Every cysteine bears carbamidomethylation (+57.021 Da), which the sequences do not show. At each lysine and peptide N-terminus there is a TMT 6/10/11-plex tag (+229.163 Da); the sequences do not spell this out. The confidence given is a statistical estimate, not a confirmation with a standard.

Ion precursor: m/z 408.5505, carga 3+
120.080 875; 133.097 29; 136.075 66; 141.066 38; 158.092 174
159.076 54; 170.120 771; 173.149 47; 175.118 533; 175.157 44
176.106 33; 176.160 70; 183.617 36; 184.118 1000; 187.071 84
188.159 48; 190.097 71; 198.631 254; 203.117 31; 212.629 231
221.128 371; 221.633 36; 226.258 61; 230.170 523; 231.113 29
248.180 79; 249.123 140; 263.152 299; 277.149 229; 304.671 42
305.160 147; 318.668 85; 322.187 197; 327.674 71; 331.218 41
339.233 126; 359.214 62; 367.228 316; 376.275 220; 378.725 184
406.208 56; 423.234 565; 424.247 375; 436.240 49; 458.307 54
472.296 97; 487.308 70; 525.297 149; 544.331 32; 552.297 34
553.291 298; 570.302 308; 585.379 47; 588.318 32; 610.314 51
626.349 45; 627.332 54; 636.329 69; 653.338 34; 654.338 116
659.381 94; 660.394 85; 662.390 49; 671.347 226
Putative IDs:
* HGETFTFR (confidence 99%)
Mods: only the fixed ones | Theoretical neutral mass: 1222.6298 Da | Error: -0.1 ppm | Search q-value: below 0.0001 | Organism: Homo sapiens
Fragment ions: 175.12 = y1, 322.19 = y2, 423.23 = y3, 570.30 = y4, 671.35 = y5, 367.23 = b1, 184.12 = b1 2+, 424.25 = b2, 212.63 = b2 2+, 553.29 = b3, 277.15 = b3 2+, 654.34 = b4, 327.67 = b4 2+, 158.09 = y1-NH3, 305.16 = y2-NH3, 406.21 = y3-NH3, 203.12 = y3-H2O 2+, 653.34 = y5-H2O, 636.33 = b4-H2O, 318.67 = b4-H2O 2+, 339.23 = a1, 525.30 = a3, 626.35 = a4, 159.08 = internal-GE-CO, 187.07 = internal-GE, 221.13 = internal-TF-CO, 231.11 = internal-TF-H2O, 249.12 = internal-TF, 120.08 = F immonium, 230.17 = intact tag

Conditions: Organism: Homo sapiens. Enzyme used for proteolysis: trypsin. Data were collected with HCD fragmentation on Orbitrap Fusion.